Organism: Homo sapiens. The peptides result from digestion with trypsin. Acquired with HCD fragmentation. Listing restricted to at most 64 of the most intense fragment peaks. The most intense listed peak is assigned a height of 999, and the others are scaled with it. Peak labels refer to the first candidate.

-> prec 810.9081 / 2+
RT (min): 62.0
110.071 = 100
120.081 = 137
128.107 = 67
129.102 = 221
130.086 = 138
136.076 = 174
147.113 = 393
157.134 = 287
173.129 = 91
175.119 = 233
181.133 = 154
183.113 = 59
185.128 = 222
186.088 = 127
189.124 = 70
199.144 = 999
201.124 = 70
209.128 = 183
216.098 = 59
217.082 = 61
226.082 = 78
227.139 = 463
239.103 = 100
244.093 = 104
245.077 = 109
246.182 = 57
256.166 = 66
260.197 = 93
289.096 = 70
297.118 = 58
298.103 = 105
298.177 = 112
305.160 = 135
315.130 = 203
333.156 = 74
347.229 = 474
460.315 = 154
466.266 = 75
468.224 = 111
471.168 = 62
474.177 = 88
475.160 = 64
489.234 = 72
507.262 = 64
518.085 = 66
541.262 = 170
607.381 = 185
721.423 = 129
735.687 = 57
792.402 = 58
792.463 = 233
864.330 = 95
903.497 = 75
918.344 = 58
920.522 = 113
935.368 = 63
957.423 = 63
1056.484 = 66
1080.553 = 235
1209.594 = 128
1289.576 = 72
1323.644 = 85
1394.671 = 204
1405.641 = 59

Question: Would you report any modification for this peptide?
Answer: Yes, it has acetylation on the N-terminus and carbamidomethylation on C6.

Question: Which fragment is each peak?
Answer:
y1 +K	147.11
y2 +I	260.20
y3 +S	347.23
y4 +I	460.32
y5 +F	607.38
y6 +N	721.42
y7 +A	792.46
y8 +Q	920.52
y9 +C[Carbamidomethyl]	1080.55
y10 +E	1209.59
y11 +N	1323.64
y12 +A	1394.67
b2 +[Acetyl]-AI	227.14
b3 +A	298.18
b5 +NE	541.26
y1-H2O	129.10
y1-NH3	130.09
y8-NH3	903.50
b2-H2O	209.13
a2	199.14
int. IA-CO	157.13
int. IS-CO	173.13
int. IS-H2O	183.11
int. IA	185.13
int. AN	186.09
int. IS	201.12
int. NE-CO	216.10
int. NE-H2O	226.08
int. NE	244.09
int. C[Carbamidomethyl]Q	289.10
int. ANE-H2O	297.12
int. ANE	315.13
int. ANF	333.16
int. C[Carbamidomethyl]QAN	474.18
int. ANEC[Carbamidomethyl]	475.16
imm(F)	120.08

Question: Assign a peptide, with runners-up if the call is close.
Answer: [Acetyl]-AIANEC[Carbamidomethyl]QANFISIK
Conf.: 99%

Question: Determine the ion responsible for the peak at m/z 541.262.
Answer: The annotation at m/z 541.262 is b5, which stands for the first 5 residues (AIANE), charge 1+.

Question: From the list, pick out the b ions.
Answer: b2, b3 and b5.